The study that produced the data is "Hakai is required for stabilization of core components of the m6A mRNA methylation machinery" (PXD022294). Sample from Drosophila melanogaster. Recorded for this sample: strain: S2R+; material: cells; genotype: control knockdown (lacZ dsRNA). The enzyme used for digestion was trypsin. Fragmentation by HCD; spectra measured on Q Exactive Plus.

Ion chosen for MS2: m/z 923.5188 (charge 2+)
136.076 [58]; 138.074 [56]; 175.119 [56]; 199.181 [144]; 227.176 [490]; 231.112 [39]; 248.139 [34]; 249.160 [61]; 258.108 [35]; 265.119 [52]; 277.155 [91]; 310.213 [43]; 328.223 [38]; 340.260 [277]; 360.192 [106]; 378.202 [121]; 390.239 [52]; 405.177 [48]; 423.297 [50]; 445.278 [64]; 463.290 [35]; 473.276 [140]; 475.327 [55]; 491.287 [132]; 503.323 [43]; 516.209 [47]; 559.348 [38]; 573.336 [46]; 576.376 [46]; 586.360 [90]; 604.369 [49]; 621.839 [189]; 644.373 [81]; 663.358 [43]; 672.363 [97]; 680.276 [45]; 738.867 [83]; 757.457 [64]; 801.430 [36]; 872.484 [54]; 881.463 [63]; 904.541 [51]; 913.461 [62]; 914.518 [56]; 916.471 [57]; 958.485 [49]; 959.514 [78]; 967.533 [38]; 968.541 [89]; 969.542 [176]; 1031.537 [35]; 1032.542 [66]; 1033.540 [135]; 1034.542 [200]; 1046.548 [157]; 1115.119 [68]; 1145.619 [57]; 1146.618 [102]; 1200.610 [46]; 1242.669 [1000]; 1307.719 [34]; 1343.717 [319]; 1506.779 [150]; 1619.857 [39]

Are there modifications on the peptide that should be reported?
Nope.

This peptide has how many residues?
Residue count: 17.

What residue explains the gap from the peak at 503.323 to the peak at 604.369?
A difference of 101.046 is observed; it matches threonine (T), residue mass 101.048.

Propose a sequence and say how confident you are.
ILLYTPVSSDIAQANIK (0.99)

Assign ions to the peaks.
136.08,Y immonium
199.18,a2
227.18,b2
249.16,internal LY-CO
265.12,internal YT
277.16,internal LY
340.26,b3
360.19,internal LYT-H2O
378.20,internal LYT
390.24,internal LLY
445.28,y4
475.33,a4
491.29,internal LLYT
503.32,b4
573.34,y5
576.38,a5
586.36,b5-H2O
604.37,b5
621.84,y12++
644.37,y6
663.36,y13-H2O++
672.36,y13++
757.46,y7
801.43,y15-H2O++
872.48,y8
914.52,prec-H2O++
959.51,y9
1046.55,y10
1145.62,y11
1242.67,y12
1343.72,y13
1506.78,y14
1619.86,y15

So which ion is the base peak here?
m/z 1242.669 corresponds to y12, i.e. the last 12 residues (PVSSDIAQANIK), charge 1+.

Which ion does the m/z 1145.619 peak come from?
The peak at m/z 1145.619 comes from y11, that is, the last 11 residues (VSSDIAQANIK), charge 1+.

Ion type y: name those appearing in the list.
y4, y5, y6, y7, y8, y9, y10, y11, y12, y13, y14 and y15.